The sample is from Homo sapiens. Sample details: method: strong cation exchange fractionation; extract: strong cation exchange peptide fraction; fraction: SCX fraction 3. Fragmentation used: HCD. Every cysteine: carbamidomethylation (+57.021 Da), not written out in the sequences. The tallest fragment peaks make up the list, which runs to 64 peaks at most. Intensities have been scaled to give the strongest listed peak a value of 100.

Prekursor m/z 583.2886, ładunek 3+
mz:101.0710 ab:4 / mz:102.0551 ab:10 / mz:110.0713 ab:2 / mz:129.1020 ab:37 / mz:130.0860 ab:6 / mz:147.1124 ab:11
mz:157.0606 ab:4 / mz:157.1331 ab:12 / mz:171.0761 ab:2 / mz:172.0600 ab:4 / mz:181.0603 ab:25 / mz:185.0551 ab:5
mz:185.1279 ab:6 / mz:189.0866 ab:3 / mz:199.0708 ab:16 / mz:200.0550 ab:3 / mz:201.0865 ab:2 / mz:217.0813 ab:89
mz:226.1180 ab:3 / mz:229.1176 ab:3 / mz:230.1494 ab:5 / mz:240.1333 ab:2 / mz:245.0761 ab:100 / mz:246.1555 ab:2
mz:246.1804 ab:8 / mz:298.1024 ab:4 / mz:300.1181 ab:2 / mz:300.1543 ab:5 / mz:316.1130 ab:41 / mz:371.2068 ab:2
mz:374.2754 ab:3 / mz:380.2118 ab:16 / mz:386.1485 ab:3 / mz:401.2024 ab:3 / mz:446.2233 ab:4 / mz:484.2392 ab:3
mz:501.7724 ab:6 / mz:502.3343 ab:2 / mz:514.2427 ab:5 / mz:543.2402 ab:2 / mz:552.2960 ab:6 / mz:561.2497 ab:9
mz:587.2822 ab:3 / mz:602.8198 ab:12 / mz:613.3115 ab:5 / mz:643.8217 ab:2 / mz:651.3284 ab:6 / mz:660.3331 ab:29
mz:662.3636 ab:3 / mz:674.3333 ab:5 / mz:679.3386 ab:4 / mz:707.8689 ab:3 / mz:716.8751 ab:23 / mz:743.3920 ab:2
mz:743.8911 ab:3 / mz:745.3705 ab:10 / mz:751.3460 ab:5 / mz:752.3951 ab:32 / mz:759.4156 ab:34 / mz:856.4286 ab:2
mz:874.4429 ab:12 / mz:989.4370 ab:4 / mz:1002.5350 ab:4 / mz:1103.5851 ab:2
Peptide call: DEALDTTKDPCQKVK
How sure: near certain, 99%
Alternative assignments: none close
Monoisotopic mass: 1746.8458 Da
Matched intensity: 83%
Protein: Testican-2 (SPOCK2, Q92563)
Protein positions: 80-94
Stretches of unproven order: D1-E2
Interpreted peaks: 147.1124 y1; 246.1804 y2; 374.2754 y3; 502.3343 y4; 662.3636 y5; 759.4156 y6; 380.2118 y6^2; 874.4429 y7; 1002.5350 y8; 501.7724 y8^2; 1103.5851 y9; 552.2960 y9^2; 602.8198 y10^2; 660.3331 y11^2; 716.8751 y12^2; 752.3951 y13^2; 245.0761 b2; 316.1130 b3; 989.4370 b9; 129.1020 y1-18; 130.0860 y1-17; 856.4286 y7-18; 651.3284 y11-18^2; 707.8689 y12-18^2; 743.3920 y13-18^2; 298.1024 b3-18; 217.0813 a2; 157.1331 int AL-28; 185.1279 int AL; 201.0865 int EA; 229.1176 int LD; 230.1494 int TK; 300.1543 int ALD; 386.1485 int PCQ; 401.2024 int ALDT; 446.2233 int DTTK; 514.2427 int PCQK; 613.3115 int PCQKV; 101.0710 imm. Q; 102.0551 imm. E; 743.8911 y13-18^2+i